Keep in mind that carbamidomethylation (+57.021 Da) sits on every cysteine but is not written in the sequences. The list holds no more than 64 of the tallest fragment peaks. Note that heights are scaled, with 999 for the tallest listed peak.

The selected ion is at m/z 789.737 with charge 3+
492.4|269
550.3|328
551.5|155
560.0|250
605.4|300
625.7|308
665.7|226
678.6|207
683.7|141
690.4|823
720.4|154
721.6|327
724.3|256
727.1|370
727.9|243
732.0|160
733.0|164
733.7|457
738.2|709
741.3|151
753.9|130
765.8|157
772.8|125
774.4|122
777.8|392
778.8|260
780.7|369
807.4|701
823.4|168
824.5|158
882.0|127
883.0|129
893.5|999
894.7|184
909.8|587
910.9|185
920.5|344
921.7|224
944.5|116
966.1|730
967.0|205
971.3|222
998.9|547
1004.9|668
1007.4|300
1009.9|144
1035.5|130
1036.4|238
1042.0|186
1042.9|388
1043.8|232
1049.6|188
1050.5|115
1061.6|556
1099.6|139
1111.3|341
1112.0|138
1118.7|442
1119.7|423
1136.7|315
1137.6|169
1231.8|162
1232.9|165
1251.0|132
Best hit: no peptide assigned

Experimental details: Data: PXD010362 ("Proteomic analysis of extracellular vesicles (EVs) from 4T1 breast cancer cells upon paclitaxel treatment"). Sample from Mus musculus. What were the spectra measured on? LTQ Orbitrap Elite. Low-resolution MS/MS; allow 0.5 m/z on fragment masses.